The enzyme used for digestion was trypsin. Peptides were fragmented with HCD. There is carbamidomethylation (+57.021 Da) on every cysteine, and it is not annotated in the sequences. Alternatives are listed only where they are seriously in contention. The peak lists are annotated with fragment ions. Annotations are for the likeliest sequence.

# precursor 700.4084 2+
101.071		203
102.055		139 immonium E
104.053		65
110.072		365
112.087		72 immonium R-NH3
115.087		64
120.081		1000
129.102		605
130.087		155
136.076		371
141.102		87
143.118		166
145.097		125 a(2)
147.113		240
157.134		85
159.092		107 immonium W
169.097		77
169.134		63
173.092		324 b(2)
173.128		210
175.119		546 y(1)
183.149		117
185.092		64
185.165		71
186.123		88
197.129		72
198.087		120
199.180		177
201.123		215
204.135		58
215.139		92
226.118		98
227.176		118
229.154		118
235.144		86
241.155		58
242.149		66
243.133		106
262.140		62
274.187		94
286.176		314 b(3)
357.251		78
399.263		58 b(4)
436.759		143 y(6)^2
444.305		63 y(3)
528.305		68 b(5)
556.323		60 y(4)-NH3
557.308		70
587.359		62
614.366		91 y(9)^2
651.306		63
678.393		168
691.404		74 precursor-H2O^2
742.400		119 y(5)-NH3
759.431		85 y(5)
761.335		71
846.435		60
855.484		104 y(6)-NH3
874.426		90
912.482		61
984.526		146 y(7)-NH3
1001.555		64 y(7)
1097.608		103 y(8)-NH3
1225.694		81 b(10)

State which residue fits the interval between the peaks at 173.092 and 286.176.
The step is 113.084; leucine or isoleucine (L/I) has residue mass 113.084 and matches it.

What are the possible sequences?
#1 TALLELWELRR [99%]

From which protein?
Spectrin alpha chain, non-erythrocytic 1 (Sptan1, P16546, Mus musculus), residues 450 to 460.

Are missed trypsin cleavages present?
1 found, after R10.